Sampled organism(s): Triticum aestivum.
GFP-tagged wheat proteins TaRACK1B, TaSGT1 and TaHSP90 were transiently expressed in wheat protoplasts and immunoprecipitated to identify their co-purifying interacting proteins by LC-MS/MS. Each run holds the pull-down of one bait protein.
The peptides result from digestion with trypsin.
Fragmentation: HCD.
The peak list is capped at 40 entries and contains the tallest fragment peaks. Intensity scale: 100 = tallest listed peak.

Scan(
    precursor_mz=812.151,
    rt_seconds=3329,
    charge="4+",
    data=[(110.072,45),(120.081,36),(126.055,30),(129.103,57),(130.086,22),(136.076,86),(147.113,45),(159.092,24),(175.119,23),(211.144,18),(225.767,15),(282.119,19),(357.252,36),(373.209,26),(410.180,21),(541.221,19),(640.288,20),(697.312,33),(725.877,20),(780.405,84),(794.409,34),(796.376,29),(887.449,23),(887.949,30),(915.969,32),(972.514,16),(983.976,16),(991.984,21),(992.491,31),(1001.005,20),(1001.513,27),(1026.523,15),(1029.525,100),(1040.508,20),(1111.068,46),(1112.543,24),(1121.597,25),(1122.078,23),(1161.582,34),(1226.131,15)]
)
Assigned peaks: 175.12 (y1 +R) | 373.21 (y7 2+) | 725.88 (y12 2+) | 794.41 (y13 2+ +H) | 887.45 (y14 2+ +W) | 972.51 (y16 2+ +GL) | 1001.01 (y17 2+ +G) | 1029.53 (y18 2+ +G) | 1111.07 (y19 2+ +Y) | 1161.58 (y20 2+ +T) | 282.12 (b3 +SGH) | 410.18 (b4 +Q) | 541.22 (b5 +M) | 640.29 (b6 +V) | 697.31 (b7 +G) | 796.38 (b8 +V) | 992.49 (y17-NH3 2+) | 110.07 (imm. H) | 120.08 (imm. F) | 136.08 (imm. Y) | 159.09 (imm. W) | 887.95 (y14 2+ isotope) | 1001.51 (y17 2+ isotope)
ID: SGHQMVGVQTYGGGLWHTWFDRDLTLAGR (prob. 99%)
PTMs: none
Molecular formula: C145H213N43O41S
Share of listed intensity explained: 60%
Cleavages seen: 16 of 28
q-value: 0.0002
Observed mass: 3244.575 Da
Residues whose order the peaks leave open: S1-H3, G14-L15, T18-R22, D23-G28